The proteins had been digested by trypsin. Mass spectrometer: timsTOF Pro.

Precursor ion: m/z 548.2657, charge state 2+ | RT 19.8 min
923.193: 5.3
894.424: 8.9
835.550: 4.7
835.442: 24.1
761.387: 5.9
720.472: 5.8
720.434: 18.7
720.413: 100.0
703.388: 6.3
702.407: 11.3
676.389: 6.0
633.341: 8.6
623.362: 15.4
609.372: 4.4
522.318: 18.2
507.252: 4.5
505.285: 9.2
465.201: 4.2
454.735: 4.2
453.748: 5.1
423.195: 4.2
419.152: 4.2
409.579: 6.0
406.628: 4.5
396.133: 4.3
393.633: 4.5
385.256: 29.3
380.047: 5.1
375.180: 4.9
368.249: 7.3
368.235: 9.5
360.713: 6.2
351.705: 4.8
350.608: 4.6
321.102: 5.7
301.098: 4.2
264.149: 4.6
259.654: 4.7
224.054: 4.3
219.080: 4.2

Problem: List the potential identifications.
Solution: EMDPTHPIR
Chance of being right: 99%

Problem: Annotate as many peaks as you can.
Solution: y6-H2O 2+ = 351.705 | y6 2+ = 360.713 | y3-NH3 = 368.235 | y3 = 385.256 | y4-NH3 = 505.285 | y4 = 522.318 | y5 = 623.362 | y6-H2O = 702.407 | y6-NH3 = 703.388 | y6 = 720.413 | y7 = 835.442

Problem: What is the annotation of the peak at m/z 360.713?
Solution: m/z 360.713 is labelled y6 2+, which refers to the last 6 residues (PTHPIR), charge 2+.

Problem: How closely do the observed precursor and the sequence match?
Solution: The theoretical value, m/z 548.2662, yields a relative error of -0.9 ppm.

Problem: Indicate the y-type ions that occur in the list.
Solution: y3, y4, y5, y6 and y7.

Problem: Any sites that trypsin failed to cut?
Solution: None were missed.